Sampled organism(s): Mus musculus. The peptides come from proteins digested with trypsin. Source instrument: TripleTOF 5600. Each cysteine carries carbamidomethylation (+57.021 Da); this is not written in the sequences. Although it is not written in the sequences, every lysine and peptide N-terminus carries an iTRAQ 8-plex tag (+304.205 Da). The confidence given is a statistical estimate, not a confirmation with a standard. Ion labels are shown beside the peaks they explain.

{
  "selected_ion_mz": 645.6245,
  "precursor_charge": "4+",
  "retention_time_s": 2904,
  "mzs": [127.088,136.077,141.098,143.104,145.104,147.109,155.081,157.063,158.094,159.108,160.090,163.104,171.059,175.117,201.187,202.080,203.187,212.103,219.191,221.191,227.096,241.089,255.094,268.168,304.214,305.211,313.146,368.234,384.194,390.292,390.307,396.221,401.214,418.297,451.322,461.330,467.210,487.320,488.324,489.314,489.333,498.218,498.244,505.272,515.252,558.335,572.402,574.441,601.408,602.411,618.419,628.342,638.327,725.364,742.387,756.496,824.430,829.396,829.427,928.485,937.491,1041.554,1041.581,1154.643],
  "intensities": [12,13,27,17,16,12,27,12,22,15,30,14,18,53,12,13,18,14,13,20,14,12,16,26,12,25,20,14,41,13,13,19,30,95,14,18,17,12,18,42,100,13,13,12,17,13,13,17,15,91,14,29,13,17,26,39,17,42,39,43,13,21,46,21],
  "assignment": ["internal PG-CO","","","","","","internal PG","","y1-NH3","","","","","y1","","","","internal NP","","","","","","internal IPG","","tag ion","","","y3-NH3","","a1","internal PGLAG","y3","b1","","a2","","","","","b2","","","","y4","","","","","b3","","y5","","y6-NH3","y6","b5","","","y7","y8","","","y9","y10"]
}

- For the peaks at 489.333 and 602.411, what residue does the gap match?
  Gap of 113.078 observed, consistent with residue mass 113.084 for leucine or isoleucine (L/I).

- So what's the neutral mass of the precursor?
  Result 2578.469 Da; calc: (m/z − 1.00728) × 4.

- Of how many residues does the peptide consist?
  It has 23 residues.

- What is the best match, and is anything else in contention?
  1. IAIPGLAGAGNSVLLVSNLNPER (99%)

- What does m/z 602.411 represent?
  The identity of the m/z 602.411 peak is b3: the first 3 residues (IAI), charge 1+.

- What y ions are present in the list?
  y1, y3, y4, y5, y6, y7, y8, y9 and y10.

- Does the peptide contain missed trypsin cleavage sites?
  Missed cleavages: none.

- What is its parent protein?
  Polypyrimidine tract-binding protein 1 (Ptbp1, P17225), residues 350 to 372.